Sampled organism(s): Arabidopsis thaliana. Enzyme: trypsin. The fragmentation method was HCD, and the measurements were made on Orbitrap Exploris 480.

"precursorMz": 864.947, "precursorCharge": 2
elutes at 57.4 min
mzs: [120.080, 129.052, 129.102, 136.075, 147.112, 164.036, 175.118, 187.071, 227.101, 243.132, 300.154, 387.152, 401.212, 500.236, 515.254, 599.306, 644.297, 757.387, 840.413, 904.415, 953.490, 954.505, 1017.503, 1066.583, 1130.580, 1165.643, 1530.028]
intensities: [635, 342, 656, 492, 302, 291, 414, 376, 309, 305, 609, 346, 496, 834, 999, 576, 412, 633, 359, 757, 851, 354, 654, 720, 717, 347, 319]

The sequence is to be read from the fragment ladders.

The precursor at m/z 864.947 with charge 2+ has a neutral mass of 1727.879 Da.

y series read C-terminus first; origin at water plus a proton (19.018):
y1 175.118: +156.100 = R
y3 401.212: +226.094 = a mass that would fit E + P
y4 515.254: +114.042 = N
y5 644.297: +129.043 = E
y6 757.387: +113.090 = L/I
y7 904.415: +147.028 = M(+15.99)
y8 1017.503: +113.088 = L/I
y9 1130.580: +113.077 = L/I
Difference between MH+ and the last y ion: 598.31 = a gap, left open

b ions in order from the N-terminus, measured from a proton (1.007):
b 187.071: +186.064 = a mass that would fit W, or A + D, or E + G
b 300.154: +113.083 = L/I
b 500.236: +200.082 = a mass that would fit A + E
b 599.306: +99.070 = V

The steps fix (186.064 Da)L(200.082 Da)VLLM(+15.99)LEN(226.094 Da)R, where a mass stands for residues that they leave open. I and L are not distinguished.

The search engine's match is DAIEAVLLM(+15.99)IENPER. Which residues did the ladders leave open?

- DA: calculated 186.064, observed 186.064
- EA: calculated 200.080, observed 200.082
- PE: calculated 226.095, observed 226.094
The peptide's calculated mass is 1727.876 Da.

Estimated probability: 0.99
Labelled peaks: 175.118 is y1; 401.212 is y3; 515.254 is y4; 644.297 is y5; 757.387 is y6; 904.415 is y7; 1017.503 is y8; 1130.580 is y9; 187.071 is b2; 300.154 is b3; 500.236 is b5; 599.306 is b6; 840.413 is y7-CH4SO; 1066.583 is y9-CH4SO; 227.101 is PE internal; 243.132 is IE internal